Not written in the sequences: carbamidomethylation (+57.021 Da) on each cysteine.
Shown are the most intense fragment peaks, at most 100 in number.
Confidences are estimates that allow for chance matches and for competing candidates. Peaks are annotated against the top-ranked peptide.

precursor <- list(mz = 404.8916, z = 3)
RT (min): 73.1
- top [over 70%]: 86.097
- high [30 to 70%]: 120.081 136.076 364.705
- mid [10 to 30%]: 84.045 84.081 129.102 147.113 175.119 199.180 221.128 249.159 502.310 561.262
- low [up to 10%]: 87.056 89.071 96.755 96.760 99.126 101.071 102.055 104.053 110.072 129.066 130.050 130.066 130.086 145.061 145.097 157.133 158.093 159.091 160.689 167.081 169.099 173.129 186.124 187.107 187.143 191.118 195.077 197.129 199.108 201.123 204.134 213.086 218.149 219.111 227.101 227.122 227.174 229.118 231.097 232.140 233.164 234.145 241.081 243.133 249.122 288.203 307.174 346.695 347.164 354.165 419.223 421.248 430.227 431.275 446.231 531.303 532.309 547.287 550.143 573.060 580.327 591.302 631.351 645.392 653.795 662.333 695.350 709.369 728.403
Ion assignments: 175.12: y1 +R; 431.28: y3 +QK; 502.31: y4 +A; 631.35: y5 +E; 728.40: y6 +P; 364.71: y6^2; 421.25: y7^2 +L; 158.09: y1-NH3; 307.17: y5-H2O^2; 241.08: b2-H2O; 354.17: b3-H2O; 102.06: a1; 231.10: a2; 84.05: imm(E-H2O); 84.08: imm(K-NH3); 86.10: imm(L/I); 101.07: imm(Q)
Call: EELLPEAQKR (firm)
Mods: none | Elemental formula: C52H89N15O18 | Monoisotopic mass: 1211.6510 Da | Error: +1.6 ppm | Explained intensity: 45% | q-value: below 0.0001 | Protein: Enoyl-CoA delta isomerase 1, mitochondrial (TRIADDRAFT_60851, B3S9B9) | Position in protein: 191-200 | Neutral mass: 1211.653 Da

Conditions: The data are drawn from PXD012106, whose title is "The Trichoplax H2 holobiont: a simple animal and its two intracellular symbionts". Sample from Trichoplax sp. H2. Conditions of this sample: material: whole animals. The protein sample was treated with trypsin for digestion. The peptide ions were fragmented by HCD; the mass spectrometer was Q Exactive.